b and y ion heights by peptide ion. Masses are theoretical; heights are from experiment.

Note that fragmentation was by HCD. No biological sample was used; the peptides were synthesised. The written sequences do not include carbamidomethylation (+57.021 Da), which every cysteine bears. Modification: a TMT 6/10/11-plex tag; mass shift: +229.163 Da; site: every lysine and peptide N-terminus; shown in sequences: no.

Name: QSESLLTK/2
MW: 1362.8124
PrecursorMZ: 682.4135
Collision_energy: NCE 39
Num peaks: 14
358.229 64 b1+
376.276 100 y1+
445.261 19 b2+
477.323 57 y2+
574.303 38 b3+
590.407 36 y3+
661.335 42 b4+
703.492 17 y4+
774.419 49 b5+
790.524 23 y5+
887.504 34 b6+
919.566 7 y6+
988.551 15 b7+
1006.598 35 y7+

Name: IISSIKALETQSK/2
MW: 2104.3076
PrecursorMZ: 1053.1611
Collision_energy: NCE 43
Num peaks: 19
343.254 100 b1+
376.276 28 y1+
456.338 43 b2+
463.308 22 y2+
543.370 38 b3+
550.876 4 b6++
586.394 4 b7++
591.366 9 y3+
630.402 48 b4+
692.414 14 y4+
707.458 4 b9++
743.486 16 b5+
821.457 7 y5+
934.541 7 y6+
1005.578 7 y7+
1100.744 23 b6+
1171.781 12 b7+
1284.865 4 b8+
1413.908 4 b9+

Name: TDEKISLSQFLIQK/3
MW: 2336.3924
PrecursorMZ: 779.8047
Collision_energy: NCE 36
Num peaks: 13
331.218 15 b1+
376.276 97 y1+
446.245 72 b2+
466.776 42 b4++
504.334 100 y2+
523.318 31 b5++
566.834 69 b6++
575.287 28 b3+
603.376 1 y8++
617.418 66 y3+
623.376 37 b7++
666.892 60 b8++
730.922 84 b9++

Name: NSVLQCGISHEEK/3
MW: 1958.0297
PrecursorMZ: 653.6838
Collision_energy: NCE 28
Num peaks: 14
376.276 20 y1+
386.214 80 y4++
429.730 100 y5++
505.318 60 y2+
530.314 40 b3+
594.798 40 y8++
634.361 100 y3+
643.398 40 b4+
663.345 20 b10++
727.867 60 b11++
858.452 80 y5+
988.508 40 b7+
1101.592 40 b8+
1188.624 40 b9+

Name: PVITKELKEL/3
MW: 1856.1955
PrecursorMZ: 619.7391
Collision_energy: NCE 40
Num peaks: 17
327.223 4 b1+
426.291 47 b2+
499.344 6 b5++
539.375 24 b3+
563.865 24 b6++
609.397 7 y6++
618.402 26 y3+
620.407 100 b7++
640.423 9 b4+
659.921 21 y7++
716.463 28 y8++
731.486 24 y4+
765.997 8 y9++
860.529 17 y5+
1126.724 3 b6+
1217.787 5 y6+
1431.919 5 y8+

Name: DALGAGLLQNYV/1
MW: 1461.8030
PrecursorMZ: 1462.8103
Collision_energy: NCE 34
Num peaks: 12
345.197 31 b1+
416.234 45 b2+
523.251 2 y4+
529.318 50 b3+
586.340 50 b4+
657.377 45 b5+
714.398 100 b6+
827.482 95 b7+
940.567 53 b8+
1068.625 29 b9+
1182.668 21 b10+
1345.731 7 b11+

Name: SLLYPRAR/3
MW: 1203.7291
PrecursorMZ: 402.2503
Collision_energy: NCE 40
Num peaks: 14
175.119 39 y1+
246.156 14 y2+
250.159 11 y4++
317.202 61 b1+
331.690 6 y5++
388.232 7 y6++
430.286 100 b2+
444.774 5 y7++
480.297 2 b6++
499.310 13 y4+
543.370 35 b3+
662.373 6 y5+
706.434 3 b4+
775.457 5 y6+

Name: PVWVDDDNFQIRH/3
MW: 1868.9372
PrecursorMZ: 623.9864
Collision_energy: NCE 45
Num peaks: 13
156.077 29 y1+
312.178 10 y2+
327.223 5 b1+
425.262 8 y3+
426.291 100 b2+
553.320 8 y4+
612.371 31 b3+
700.389 3 y5+
711.439 3 b4+
814.432 3 y6+
826.466 3 b5+
941.493 2 b6+
1056.520 2 b7+